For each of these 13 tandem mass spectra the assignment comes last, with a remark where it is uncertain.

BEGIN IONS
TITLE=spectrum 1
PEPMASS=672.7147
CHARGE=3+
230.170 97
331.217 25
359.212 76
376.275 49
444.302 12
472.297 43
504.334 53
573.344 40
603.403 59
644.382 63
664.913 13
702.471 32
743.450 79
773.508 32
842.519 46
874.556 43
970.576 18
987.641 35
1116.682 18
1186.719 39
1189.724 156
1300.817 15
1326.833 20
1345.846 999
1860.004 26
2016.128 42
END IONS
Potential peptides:
1. [TMT6plex]-ANSWQLVETPEK[TMT6plex]R | 60%
Peaks accounted for: 230.170 [whole tag] | 331.217 [y3 2+] | 644.382 [y3-NH3] | 2016.128 [p]

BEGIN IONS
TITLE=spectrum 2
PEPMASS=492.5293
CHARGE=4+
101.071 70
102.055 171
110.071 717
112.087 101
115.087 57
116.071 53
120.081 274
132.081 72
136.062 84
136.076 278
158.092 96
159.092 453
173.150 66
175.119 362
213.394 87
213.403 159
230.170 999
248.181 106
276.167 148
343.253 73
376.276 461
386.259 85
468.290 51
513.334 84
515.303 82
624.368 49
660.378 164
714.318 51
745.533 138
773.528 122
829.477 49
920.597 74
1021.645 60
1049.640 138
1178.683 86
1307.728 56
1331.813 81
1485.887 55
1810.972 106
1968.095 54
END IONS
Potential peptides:
1. [TMT6plex]-K[TMT6plex]SVFEEEVRETR | 99%
Formula: C80[13C]8H145N21[15N]2O27; Theoretical neutral mass: 1966.0889 Da; Error: -0.4 ppm; Explained intensity: 46%; Species: Homo sapiens; Residues the ladder does not order: K1-V3, V8-E10
Peaks accounted for: 102.055 [immonium E] | 112.087 [immonium R-NH3] | 120.081 [immonium F] | 158.092 [y1-NH3] | 175.119 [y1] | 230.170 [whole tag] | 276.167 [y2] | 660.378 [y5] | 745.533 [a3] | 773.528 [b3] | 920.597 [b4] | 1021.645 [a5] | 1049.640 [b5] | 1178.683 [b6] | 1307.728 [b7]

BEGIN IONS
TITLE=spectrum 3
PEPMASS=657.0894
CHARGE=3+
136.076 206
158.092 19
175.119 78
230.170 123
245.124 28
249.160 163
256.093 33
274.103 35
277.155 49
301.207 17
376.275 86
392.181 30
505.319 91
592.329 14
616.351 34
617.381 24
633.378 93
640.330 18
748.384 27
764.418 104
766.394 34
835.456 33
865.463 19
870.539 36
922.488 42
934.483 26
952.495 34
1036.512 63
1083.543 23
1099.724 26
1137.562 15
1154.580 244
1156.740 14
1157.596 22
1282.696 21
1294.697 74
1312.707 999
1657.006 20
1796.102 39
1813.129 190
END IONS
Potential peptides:
1. [TMT6plex]-AAGLTVK[TMT6plex]PSGK[TMT6plex]PR | 90%
Formula: C80[13C]12H160N21[15N]3O22; Theoretical neutral mass: 1968.2453 Da; Error: +0.6 ppm; Explained intensity: 9%; Species: Homo sapiens; Residues the ladder does not order: A2-K7, P8-P12
Peaks accounted for: 158.092 [y1-NH3] | 175.119 [y1] | 230.170 [whole tag] | 301.207 [b1] | 870.539 [y6] | 1099.724 [b7]

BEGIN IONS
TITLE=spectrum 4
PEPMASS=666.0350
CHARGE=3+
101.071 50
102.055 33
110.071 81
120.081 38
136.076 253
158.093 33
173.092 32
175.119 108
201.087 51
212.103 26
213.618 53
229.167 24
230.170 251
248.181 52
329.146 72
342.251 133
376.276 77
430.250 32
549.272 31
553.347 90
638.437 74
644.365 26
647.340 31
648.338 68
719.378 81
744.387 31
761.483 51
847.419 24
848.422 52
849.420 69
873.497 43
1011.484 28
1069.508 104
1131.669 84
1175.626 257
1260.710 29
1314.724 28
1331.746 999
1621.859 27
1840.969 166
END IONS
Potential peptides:
1. [TMT6plex]-AEWQVYK[TMT6plex]EEISR | 90%
Formula: C85[13C]8H144N20[15N]2O26; Theoretical neutral mass: 1995.0831 Da; Error: +0.0 ppm; Explained intensity: 22%; Species: Homo sapiens; Residues the ladder does not order: A1-E2, W3-Q4, V5-E9, I10-S11
Peaks accounted for: 101.071 [immonium Q] | 102.055 [immonium E] | 136.076 [immonium Y] | 158.093 [y1-NH3] | 175.119 [y1] | 230.170 [whole tag] | 430.250 [b2] | 744.387 [b4] | 1621.859 [b9]

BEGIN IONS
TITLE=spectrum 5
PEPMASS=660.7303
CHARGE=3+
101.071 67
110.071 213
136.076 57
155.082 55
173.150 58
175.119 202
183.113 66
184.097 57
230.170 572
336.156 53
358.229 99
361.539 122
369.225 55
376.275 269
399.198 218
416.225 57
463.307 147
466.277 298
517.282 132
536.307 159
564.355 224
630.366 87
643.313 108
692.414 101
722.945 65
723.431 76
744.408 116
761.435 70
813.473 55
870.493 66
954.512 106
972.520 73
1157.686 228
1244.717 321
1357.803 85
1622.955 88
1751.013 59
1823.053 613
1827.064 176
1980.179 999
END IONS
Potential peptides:
1. [TMT6plex]-QTLSSLK[TMT6plex]LDC[Carbamidomethyl]K[TMT6plex] | 90%
Formula: C78[13C]12H157N18[15N]3O25S; Theoretical neutral mass: 1979.1694 Da; Error: -0.2 ppm; Explained intensity: 35%; Species: Homo sapiens; Residues the ladder does not order: T2-D9
Peaks accounted for: 101.071 [immonium Q] | 230.170 [whole tag] | 358.229 [b1] | 376.275 [y1] | 536.307 [y2] | 722.945 [b9 2+] | 1622.955 [y10] | 1980.179 [p]

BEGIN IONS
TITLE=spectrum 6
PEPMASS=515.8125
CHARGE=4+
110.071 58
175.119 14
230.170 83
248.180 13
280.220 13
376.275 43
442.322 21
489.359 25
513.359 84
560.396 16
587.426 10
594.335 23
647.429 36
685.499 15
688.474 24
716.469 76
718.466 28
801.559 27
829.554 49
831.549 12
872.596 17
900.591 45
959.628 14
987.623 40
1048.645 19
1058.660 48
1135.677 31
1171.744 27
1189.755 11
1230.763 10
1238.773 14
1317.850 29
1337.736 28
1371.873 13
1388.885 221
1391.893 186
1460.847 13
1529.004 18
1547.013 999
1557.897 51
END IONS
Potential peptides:
1. [TMT6plex]-IVAPISDSPK[TMT6plex]PPPQR | 90%
Formula: C88[13C]8H160N22[15N]2O25; Theoretical neutral mass: 2059.2196 Da; Error: +0.6 ppm; Explained intensity: 12%; Species: Homo sapiens; Residues the ladder does not order: I1-V2, P4-I5, S6-D7, P9-K10, P11-Q14
Peaks accounted for: 175.119 [y1] | 230.170 [whole tag] | 442.322 [b2] | 513.359 [b3] | 594.335 [y5] | 1048.645 [y7] | 1135.677 [y8] | 1337.736 [y10]

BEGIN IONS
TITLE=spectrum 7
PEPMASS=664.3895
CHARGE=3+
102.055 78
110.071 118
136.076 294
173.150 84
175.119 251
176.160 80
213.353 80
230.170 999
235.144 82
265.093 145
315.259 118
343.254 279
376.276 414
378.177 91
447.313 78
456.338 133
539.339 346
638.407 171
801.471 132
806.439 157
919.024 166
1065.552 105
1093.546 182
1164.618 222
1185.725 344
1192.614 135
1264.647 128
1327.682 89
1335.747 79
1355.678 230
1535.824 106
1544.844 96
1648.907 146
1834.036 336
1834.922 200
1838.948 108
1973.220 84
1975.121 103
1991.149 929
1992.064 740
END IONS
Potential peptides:
1. [TMT6plex]-LLAEK[TMT6plex]GDMNNAK[TMT6plex] | 99%
Formula: C78[13C]12H154N19[15N]3O25S; Theoretical neutral mass: 1990.1490 Da; Error: -1.2 ppm; Explained intensity: 48%; Species: Homo sapiens; Residues the ladder does not order: A3-E4, K5-D7, M8-N10
Peaks accounted for: 102.055 [immonium E] | 230.170 [whole tag] | 315.259 [a1] | 343.254 [b1] | 376.276 [y1] | 447.313 [y2] | 456.338 [b2] | 638.407 [b4-H2O] | 806.439 [y5] | 1185.725 [b7] | 1335.747 [y8] | 1535.824 [y10] | 1544.844 [b10] | 1648.907 [y11] | 1991.149 [p]

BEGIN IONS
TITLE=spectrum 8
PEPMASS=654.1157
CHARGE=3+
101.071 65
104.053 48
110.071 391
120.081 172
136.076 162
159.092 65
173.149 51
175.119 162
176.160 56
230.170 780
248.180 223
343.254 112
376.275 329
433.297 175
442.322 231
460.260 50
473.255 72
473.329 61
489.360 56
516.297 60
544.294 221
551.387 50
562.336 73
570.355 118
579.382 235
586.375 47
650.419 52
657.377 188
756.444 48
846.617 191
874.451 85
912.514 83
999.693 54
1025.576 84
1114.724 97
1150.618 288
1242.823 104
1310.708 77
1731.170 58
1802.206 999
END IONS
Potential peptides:
1. [TMT6plex]-K[TMT6plex]SVLLDK[TMT6plex]IK[TMT6plex] | 90%
Formula: C80[13C]16H170N16[15N]4O21; Theoretical neutral mass: 1959.3268 Da; Error: -0.8 ppm; Explained intensity: 23%; Species: Homo sapiens; Residues the ladder does not order: K1-L5
Peaks accounted for: 230.170 [whole tag] | 376.275 [y1] | 489.360 [y2] | 846.617 [y3] | 999.693 [b5] | 1114.724 [b6]

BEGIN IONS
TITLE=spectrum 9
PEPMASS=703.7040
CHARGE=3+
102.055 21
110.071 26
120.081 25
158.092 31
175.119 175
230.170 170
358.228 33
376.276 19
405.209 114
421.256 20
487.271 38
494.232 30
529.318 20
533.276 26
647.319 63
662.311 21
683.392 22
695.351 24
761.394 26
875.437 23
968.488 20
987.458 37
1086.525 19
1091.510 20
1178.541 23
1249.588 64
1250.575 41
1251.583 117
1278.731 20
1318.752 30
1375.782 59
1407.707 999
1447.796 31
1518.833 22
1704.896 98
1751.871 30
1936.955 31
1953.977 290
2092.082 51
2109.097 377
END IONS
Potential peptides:
1. [TMT6plex]-QEQQAFK[TMT6plex]EAADTER | 99%
Formula: C84[13C]8H147N23[15N]2O31; Theoretical neutral mass: 2108.0904 Da; Error: -0.1 ppm; Explained intensity: 37%; Species: Homo sapiens; Residues the ladder does not order: Q3-K7, A10-D11, T12-E13
Peaks accounted for: 102.055 [immonium E] | 120.081 [immonium F] | 158.092 [y1-NH3] | 175.119 [y1] | 230.170 [whole tag] | 358.228 [b1] | 405.209 [y3] | 487.271 [b2] | 662.311 [y6] | 1318.752 [b7] | 1447.796 [b8] | 1518.833 [b9] | 1704.896 [b11] | 1751.871 [y13] | 2109.097 [p]

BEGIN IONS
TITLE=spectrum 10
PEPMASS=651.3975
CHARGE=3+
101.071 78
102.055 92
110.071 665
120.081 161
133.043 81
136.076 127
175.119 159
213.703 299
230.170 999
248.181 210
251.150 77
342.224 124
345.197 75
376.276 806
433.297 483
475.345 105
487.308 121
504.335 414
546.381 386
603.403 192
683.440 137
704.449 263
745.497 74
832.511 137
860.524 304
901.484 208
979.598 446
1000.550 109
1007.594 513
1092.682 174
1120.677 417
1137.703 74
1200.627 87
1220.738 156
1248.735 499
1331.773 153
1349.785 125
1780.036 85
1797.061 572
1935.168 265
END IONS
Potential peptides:
1. [TMT6plex]-DK[TMT6plex]ASFLQTVQK[TMT6plex] | 99%
Formula: C80[13C]12H153N18[15N]3O24; Theoretical neutral mass: 1951.1711 Da; Error: -0.2 ppm; Explained intensity: 58%; Species: Homo sapiens; Residues the ladder does not order: K2-S4
Peaks accounted for: 101.071 [immonium Q] | 120.081 [immonium F] | 230.170 [whole tag] | 345.197 [b1] | 376.276 [y1] | 487.308 [y2-NH3] | 504.335 [y2] | 603.403 [y3] | 704.449 [y4] | 745.497 [a3] | 832.511 [y5] | 860.524 [b4] | 979.598 [a5] | 1007.594 [b5] | 1092.682 [a6] | 1120.677 [b6] | 1220.738 [a7] | 1248.735 [b7] | 1331.773 [b8-H2O] | 1349.785 [b8]

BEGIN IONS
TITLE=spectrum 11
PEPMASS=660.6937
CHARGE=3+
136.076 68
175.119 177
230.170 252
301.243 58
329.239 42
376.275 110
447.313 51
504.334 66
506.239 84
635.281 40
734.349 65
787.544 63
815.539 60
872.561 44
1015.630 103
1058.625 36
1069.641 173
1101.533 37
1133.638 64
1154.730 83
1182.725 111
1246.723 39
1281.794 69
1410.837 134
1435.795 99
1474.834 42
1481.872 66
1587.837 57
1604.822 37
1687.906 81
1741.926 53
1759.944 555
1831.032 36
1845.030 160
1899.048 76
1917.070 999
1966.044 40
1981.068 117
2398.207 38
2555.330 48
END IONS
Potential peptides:
1. [TMT6plex]-VK[TMT6plex]EGM[Oxidation]NIVEAMER | 99%
Formula: C78[13C]8H148N20[15N]2O26S2; Theoretical neutral mass: 1979.0586 Da; Error: +0.4 ppm; Explained intensity: 37%; Species: Homo sapiens; Residues the ladder does not order: K2-E3, M5-N6, A10-E12
Peaks accounted for: 175.119 [y1] | 230.170 [whole tag] | 301.243 [a1] | 329.239 [b1] | 506.239 [y4] | 635.281 [y5] | 734.349 [y6] | 787.544 [a3] | 815.539 [b3] | 872.561 [b4] | 1069.641 [b6-CH4SO] | 1101.533 [y10-CH4SO] | 1133.638 [b6] | 1182.725 [b7-CH4SO] | 1246.723 [b7] | 1281.794 [b8-CH4SO] | 1410.837 [b9-CH4SO] | 1474.834 [b9] | 1481.872 [b10-CH4SO] | 1587.837 [y12-CH4SO]

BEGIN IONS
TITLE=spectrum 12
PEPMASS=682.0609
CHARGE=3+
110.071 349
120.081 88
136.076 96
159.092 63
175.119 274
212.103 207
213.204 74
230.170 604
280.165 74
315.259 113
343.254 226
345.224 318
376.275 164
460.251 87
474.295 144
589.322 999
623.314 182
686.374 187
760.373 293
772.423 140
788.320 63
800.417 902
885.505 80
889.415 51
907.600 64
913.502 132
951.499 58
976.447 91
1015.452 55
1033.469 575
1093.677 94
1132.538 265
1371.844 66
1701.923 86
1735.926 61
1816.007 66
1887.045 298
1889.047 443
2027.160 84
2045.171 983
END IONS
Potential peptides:
1. [TMT6plex]-LSTSGFEWSSK[TMT6plex]K[TMT6plex] | 90%
Formula: C85[13C]12H153N18[15N]3O26; Theoretical neutral mass: 2043.1609 Da; Error: -0.0 ppm; Explained intensity: 17%; Species: Homo sapiens; Residues the ladder does not order: S2-E7, S9-K11
Peaks accounted for: 120.081 [immonium F] | 159.092 [immonium W] | 230.170 [whole tag] | 315.259 [a1] | 343.254 [b1] | 376.275 [y1] | 907.600 [y4] | 951.499 [b7] | 1093.677 [y5] | 1701.923 [y11]

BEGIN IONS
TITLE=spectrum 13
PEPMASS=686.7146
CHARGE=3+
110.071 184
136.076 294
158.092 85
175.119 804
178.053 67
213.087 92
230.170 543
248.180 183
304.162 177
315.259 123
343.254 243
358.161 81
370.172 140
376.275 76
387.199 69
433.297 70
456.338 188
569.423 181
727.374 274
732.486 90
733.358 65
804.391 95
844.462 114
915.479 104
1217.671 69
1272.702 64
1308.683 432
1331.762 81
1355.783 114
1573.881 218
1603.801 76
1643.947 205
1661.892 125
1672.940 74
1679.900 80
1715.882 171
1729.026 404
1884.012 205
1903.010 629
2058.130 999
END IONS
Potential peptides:
1. [TMT6plex]-LLIYSNNQRPSGVPDR | 90%
Formula: C87[13C]4H149N26[15N]O27; Theoretical neutral mass: 2057.1221 Da; Error: -0.1 ppm; Explained intensity: 54%; Residues the ladder does not order: S5-R9, P10-V13, P14-D15
Peaks accounted for: 136.076 [immonium Y] | 158.092 [y1-NH3] | 175.119 [y1] | 230.170 [whole tag] | 315.259 [a1] | 343.254 [b1] | 370.172 [y3-NH3] | 387.199 [y3] | 456.338 [b2] | 569.423 [b3] | 727.374 [y7] | 732.486 [b4] | 1331.762 [b9] | 1715.882 [y15] | 1884.012 [b15] | 2058.130 [p]

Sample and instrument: Source species: Homo sapiens. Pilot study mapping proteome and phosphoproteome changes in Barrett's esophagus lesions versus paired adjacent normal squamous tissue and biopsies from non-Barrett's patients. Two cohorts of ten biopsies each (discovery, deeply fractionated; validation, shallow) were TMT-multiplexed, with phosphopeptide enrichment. Proteolysis: trypsin. The mass spectrometer was Q Exactive HF-X. Where isotope peaks gave a fragment's charge, it was converted to its singly charged m/z.